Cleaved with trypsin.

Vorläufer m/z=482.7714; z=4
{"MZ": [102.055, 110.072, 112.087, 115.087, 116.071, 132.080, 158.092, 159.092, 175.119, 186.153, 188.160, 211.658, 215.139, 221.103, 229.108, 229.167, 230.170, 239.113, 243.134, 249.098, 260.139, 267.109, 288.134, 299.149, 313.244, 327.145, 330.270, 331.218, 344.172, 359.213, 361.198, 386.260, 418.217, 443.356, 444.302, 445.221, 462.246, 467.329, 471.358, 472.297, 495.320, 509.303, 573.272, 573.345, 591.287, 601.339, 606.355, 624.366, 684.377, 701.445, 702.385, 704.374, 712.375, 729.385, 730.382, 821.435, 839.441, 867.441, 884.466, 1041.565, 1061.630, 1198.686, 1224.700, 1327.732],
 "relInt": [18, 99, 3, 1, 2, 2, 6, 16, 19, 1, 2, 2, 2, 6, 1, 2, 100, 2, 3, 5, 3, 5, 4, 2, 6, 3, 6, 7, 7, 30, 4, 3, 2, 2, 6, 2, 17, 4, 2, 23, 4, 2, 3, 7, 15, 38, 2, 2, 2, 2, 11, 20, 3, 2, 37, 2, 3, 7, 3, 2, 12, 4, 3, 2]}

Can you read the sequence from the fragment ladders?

The precursor at m/z 482.7714 with charge 4+ has a neutral mass of 1927.056 Da.

y ladder as read from the C-terminus, with water plus a proton (19.018) as the base:
y1 175.119: +156.101 = R
y2 361.198: +186.079 = W
y3 462.246: +101.048 = T
y4 591.287: +129.041 = E
y5 704.374: +113.087 = L/I
y6 1061.630: +357.256 = K(+229.16)
y7 1198.686: +137.056 = H
y8 1327.732: +129.046 = E
MH+ exceeds the last y ion by 600.33, corresponding to an unresolved gap

b ladder (N-terminus first), start = proton (1.007):
b1 359.213: +358.206 = E with the terminal +229.16
b2 472.297: +113.084 = L/I
b3 601.339: +129.042 = E
b4 730.382: +129.043 = E
b5 867.441: +137.059 = H
b6 1224.700: +357.259 = K(+229.16)

The matching peptide is (tmt)-ELEEHK(tmt)IETWR; 1927.057 Da is its calculated mass. The masses do not tell L from I, so that choice is not read from the ladders.

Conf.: very high
Peak labels: 102.055 = imm. E; 110.072 = imm. H; 112.087 = imm. R-NH3; 158.092 = y1-NH3; 159.092 = imm. W; 175.119 = y1; 215.139 = LE-CO internal; 230.170 = whole tag; 239.113 = EH-CO internal; 243.134 = LE internal; 249.098 = EH-H2O internal; 260.139 = TW-CO internal; 267.109 = EH internal; 288.134 = TW internal; 331.218 = a1; 344.172 = y2-NH3; 359.213 = b1; 361.198 = y2; 444.302 = a2; 445.221 = y3-NH3; 462.246 = y3; 467.329 = HK(tmt)-CO internal; 472.297 = b2; 495.320 = HK(tmt) internal; 573.272 = y4-H2O; 573.345 = a3; 591.287 = y4; 601.339 = b3; 606.355 = EHK(tmt)-H2O internal; 624.366 = EHK(tmt) internal; 702.385 = a4; 704.374 = y5; 712.375 = b4-H2O; 730.382 = b4; 839.441 = a5; 867.441 = b5; 1061.630 = y6; 1198.686 = y7; 1224.700 = b6; 1327.732 = y8